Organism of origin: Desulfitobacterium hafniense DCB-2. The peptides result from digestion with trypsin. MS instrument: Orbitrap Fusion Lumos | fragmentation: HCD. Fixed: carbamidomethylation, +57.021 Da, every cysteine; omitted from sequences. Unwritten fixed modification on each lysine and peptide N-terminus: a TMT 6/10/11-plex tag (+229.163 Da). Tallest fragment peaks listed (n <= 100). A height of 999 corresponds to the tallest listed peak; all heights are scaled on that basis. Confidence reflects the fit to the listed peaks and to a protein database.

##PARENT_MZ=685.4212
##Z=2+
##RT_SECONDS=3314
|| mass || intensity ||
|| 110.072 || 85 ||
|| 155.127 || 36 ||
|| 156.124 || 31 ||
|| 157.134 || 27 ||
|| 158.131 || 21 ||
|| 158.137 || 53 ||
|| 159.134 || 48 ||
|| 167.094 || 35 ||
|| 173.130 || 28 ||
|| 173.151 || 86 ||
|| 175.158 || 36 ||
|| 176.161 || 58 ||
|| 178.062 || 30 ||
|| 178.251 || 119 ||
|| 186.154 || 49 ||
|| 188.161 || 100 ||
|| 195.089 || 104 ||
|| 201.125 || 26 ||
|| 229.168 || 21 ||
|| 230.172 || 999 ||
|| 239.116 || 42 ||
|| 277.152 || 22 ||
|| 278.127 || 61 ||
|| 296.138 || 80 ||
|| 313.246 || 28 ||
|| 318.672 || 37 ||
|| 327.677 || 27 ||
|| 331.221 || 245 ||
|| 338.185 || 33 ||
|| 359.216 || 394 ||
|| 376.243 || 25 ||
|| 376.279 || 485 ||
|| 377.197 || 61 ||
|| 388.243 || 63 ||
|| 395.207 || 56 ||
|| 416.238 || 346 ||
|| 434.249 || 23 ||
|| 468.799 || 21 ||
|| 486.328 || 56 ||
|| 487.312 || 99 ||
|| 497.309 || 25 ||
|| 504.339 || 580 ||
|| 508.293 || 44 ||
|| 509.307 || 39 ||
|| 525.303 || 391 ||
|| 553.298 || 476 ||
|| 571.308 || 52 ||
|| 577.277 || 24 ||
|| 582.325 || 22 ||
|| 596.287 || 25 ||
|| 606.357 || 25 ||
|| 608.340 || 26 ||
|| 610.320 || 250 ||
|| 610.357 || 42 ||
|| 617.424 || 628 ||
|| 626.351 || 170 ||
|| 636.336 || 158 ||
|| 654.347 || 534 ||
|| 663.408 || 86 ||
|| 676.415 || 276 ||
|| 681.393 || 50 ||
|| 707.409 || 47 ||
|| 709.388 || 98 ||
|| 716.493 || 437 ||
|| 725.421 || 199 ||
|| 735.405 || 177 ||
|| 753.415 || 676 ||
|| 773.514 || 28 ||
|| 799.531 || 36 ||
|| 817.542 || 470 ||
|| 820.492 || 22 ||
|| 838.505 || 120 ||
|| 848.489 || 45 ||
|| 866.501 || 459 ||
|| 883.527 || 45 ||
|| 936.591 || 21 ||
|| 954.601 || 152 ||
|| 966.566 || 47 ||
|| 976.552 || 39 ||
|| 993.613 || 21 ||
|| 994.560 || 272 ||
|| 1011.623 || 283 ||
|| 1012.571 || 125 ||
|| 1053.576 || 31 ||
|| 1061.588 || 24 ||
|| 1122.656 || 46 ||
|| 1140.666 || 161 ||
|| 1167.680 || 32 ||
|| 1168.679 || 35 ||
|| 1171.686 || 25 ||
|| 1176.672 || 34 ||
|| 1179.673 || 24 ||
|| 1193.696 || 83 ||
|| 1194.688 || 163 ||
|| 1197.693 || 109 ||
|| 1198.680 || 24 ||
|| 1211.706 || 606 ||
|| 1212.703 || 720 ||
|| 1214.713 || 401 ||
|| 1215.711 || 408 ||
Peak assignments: 110.072 -> H immonium, 167.094 -> int(GH-CO), 173.130 -> int(TV-CO), 195.089 -> int(GH), 201.125 -> int(TV), 230.172 -> tag ion, 239.116 -> int(HT), 278.127 -> int(GHT-H2O), 296.138 -> int(GHT), 318.672 -> b4-H2O++, 327.677 -> b4++, 331.221 -> a1, 338.185 -> int(HTV), 359.216 -> b1, 376.279 -> y1, 388.243 -> a2, 395.207 -> int(GHTV), 416.238 -> b2, 468.799 -> y6-H2O++, 486.328 -> y2-H2O, 487.312 -> y2-NH3, 497.309 -> y7-H2O++, 504.339 -> y2, 525.303 -> a3, 553.298 -> b3, 617.424 -> y3, 626.351 -> a4, 636.336 -> b4-H2O, 654.347 -> b4, 676.415 -> parent-H2O++, 716.493 -> y4, 725.421 -> a5, 735.405 -> b5-H2O, 753.415 -> b5, 799.531 -> y5-H2O, 817.542 -> y5, 838.505 -> a6, 848.489 -> b6-H2O, 866.501 -> b6, 936.591 -> y6-H2O, 954.601 -> y6, 966.566 -> a7, 976.552 -> b7-H2O, 993.613 -> y7-H2O, 994.560 -> b7, 1011.623 -> y7
Best hit: EGHTVIQK, very high, 99%
Theoretical neutral mass: 1368.8131 Da
Error: +10.8 ppm
Explained intensity: 67%
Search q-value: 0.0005
Protein match: Methylated DNA-protein cysteine methyltransferase (Dhaf_2320, B8FTB7)
Protein's organism: Desulfitobacterium hafniense
Observed mass: 1368.828 Da
Order taken from the database: none